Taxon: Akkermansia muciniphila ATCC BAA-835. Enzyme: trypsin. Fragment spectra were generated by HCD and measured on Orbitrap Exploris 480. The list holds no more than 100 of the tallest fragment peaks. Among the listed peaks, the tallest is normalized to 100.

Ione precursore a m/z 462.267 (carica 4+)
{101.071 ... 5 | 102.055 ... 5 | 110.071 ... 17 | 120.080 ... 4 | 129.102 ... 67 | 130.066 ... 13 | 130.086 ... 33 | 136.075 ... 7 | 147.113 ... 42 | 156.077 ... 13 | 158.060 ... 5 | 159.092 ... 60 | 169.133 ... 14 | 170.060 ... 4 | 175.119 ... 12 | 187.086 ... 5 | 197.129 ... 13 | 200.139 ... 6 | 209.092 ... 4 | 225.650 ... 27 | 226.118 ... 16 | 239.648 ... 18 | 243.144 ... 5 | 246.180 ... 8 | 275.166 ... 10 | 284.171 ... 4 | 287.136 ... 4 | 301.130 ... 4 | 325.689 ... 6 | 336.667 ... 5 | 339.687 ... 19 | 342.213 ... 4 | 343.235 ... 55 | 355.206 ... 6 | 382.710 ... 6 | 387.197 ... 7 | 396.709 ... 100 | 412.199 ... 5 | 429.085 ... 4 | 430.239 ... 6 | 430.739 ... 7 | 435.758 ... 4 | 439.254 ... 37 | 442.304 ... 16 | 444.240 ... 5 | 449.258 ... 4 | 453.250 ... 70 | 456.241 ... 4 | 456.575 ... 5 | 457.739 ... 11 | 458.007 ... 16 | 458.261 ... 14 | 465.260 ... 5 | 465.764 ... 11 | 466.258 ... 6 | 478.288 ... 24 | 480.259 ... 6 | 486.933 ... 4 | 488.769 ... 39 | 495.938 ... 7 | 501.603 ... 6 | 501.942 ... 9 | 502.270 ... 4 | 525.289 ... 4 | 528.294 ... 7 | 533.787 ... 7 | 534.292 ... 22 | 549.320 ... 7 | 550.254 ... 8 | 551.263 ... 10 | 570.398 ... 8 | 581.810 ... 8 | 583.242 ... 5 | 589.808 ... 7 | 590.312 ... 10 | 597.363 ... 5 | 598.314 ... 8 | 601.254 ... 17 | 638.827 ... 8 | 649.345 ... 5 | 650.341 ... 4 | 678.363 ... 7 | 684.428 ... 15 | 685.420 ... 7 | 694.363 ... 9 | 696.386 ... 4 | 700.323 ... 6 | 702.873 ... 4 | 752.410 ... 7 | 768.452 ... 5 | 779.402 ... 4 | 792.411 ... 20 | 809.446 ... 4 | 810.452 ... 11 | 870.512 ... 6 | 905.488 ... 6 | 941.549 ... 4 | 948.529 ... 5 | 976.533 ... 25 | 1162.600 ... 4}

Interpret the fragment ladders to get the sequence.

Precursor m/z = 462.267, charge = 4+, neutral mass = 1845.039 Da.

Reading from the C-terminal end, the y series starts at water plus a proton (19.018):
y1 147.113: +128.095 = K
y2 246.180: +99.067 = V
y3 343.235: +97.055 = P
y4 442.304: +99.069 = V
y5 570.398: +128.094 = K
y6 684.428: +114.030 = N
y7 870.512: +186.084 = W
y8 941.549: +71.037 = A
Going from the last y ion to the whole peptide (MH+): 904.50 = residues not identified by this step

From a start of one proton (1.007), the b ions read from the N-terminal end:
b ion 478.288: +477.281 = residues not identified by this step
b ion 549.320: +71.032 = A
b ion 678.363: +129.043 = E
b ion 792.411: +114.048 = N
b ion 905.488: +113.077 = L/I
b ion 976.533: +71.045 = A
b ion 1162.600: +186.067 = W

Partial sequence: <gap 477.281>AENLAWNKVPVK. L = Leu or Ile.

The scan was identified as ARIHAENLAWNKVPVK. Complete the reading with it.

ARIH weighs 477.281, for the gap of 477.281.
Calculated mass 1845.037 Da; observed 1845.039 Da.

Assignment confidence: 99%
Marked peaks:
  147.113 y1
  246.180 y2
  343.235 y3
  442.304 y4
  570.398 y5
  684.428 y6
  870.512 y7
  435.758 y7++
  941.549 y8
  478.288 b4
  239.648 b4++
  549.320 b5
  275.166 b5++
  678.363 b6
  339.687 b6++
  792.411 b7
  396.709 b7++
  905.488 b8
  453.250 b8++
  976.533 b9
  488.769 b9++
  1162.600 b10
  581.810 b10++
  638.827 b11++
  702.873 b12++
  752.410 b13++
  501.942 b13+++
  534.292 b14+++
  129.102 y1-H2O
  130.086 y1-NH3
  444.240 b8-H2O++
  480.259 b9-NH3++
  694.363 b12-NH3++
  948.529 a9
  458.007 p-NH3++++
  169.133 internal VP-CO
  197.129 internal VP
  243.144 internal NK
  301.130 internal WN
  342.213 internal NKV
  528.294 internal WNKV
  102.055 immonium E
  110.071 immonium H
  159.092 immonium W
  458.261 p-NH3++++ isotope